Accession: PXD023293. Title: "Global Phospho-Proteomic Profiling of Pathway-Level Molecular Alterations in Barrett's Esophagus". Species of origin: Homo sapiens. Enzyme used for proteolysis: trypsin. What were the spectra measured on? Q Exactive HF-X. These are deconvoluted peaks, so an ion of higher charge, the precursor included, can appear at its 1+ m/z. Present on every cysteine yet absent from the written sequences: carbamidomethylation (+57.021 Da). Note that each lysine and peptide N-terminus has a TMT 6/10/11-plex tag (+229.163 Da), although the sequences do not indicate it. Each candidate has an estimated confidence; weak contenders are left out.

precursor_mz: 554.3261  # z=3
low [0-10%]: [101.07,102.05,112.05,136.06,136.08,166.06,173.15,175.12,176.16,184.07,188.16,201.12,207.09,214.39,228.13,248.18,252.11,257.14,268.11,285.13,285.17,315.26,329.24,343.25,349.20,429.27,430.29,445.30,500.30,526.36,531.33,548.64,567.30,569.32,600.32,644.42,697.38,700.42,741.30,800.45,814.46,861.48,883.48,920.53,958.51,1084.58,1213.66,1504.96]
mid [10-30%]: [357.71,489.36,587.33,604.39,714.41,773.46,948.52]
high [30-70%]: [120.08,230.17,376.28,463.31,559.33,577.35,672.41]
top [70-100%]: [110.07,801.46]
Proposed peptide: AQASLNSGVDLK
Confidence: 90%
Chemical formula: C66[13C]8H127N17[15N]2O23 | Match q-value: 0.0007 | Protein match: MOB kinase activator 3B (MOB3B, Q86TA1) | Protein positions: 34-45 | Order not shown by the fragments: A1-Q2, S7-G8
Explained peaks:
376.28: y1
489.36: y2
604.39: y3
429.27: b2
500.30: b3
587.33: b4
700.42: b5
814.46: b6
958.51: b8
569.32: b4-H2O
883.48: b7-H2O
101.07: immonium Q
230.17: intact tag